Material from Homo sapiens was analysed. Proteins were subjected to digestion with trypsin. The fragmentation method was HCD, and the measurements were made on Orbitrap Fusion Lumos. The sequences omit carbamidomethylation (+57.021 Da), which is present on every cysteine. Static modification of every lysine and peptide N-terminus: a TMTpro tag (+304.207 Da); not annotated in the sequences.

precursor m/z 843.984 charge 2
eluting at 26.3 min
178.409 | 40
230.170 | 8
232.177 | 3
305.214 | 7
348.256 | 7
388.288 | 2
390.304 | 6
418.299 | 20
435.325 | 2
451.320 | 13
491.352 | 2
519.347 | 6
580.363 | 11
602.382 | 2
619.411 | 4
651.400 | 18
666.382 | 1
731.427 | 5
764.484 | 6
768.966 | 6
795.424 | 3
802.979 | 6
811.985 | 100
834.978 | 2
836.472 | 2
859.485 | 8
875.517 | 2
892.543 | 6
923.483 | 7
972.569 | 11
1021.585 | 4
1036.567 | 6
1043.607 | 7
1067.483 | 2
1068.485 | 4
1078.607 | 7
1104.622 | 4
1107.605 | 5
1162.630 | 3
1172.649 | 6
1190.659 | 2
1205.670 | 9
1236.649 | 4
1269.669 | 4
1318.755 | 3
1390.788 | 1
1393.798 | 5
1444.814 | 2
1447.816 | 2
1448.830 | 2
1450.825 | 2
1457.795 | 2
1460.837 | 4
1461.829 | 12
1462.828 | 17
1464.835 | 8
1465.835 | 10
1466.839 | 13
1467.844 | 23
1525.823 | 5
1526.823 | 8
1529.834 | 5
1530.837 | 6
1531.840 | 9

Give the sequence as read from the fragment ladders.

Precursor m/z 843.984, charge 2+, neutral mass 1685.953 Da.

y series (read from the C-terminus; start 19.018, water plus a proton):
y1 451.320: +432.302 = K(+304.21)
y2 580.363: +129.043 = E
y3 651.400: +71.037 = A
y4 764.484: +113.084 = L/I
y5 892.543: +128.059 = Q
y6 1021.585: +129.042 = E
y8 1269.669: +248.084 = a gap that fits M(+15.99) + T (order open)
MH+ exceeds the last y ion by 417.29, corresponding to L/I with the terminal +304.21

The b series goes from the N-terminus, and its starting value is a proton (1.007):
b1 418.299: +417.292 = L/I with the terminal +304.21
b2 519.347: +101.048 = T
b3 666.382: +147.035 = M(+15.99)
b4 795.424: +129.042 = E
b5 923.483: +128.059 = Q
b6 1036.567: +113.084 = L/I
b7 1107.605: +71.038 = A
b8 1236.649: +129.044 = E
Beyond the last b ion, up to the whole peptide (MH+, less water): 432.30 = K(+304.21)

The peptide LTM(+15.99)EQIAEK is the match, with a theoretical mass of 1685.952 Da. These steps cannot tell L from I.

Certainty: 0.99
Labelled peaks: prec-CH4SO^2 at 811.985; b1 at 418.299; y3 at 651.400; y1 at 451.320; b6-CH4SO at 972.569; y2 at 580.363; y8-CH4SO at 1205.670; b5-CH4SO at 859.485; cleaved tag at 305.214; b7-CH4SO at 1043.607; b5 at 923.483; b6 at 1036.567; b8-CH4SO at 1172.649; y4 at 764.484; y5 at 892.543; a1 at 390.304; b2 at 519.347; b4-CH4SO at 731.427; b7 at 1107.605; y7-CH4SO at 1104.622; y6 at 1021.585; y8 at 1269.669; b8 at 1236.649; b4 at 795.424; b3-CH4SO at 602.382; prec-H2O^2 at 834.978; a2 at 491.352; y5-NH3 at 875.517; b3 at 666.382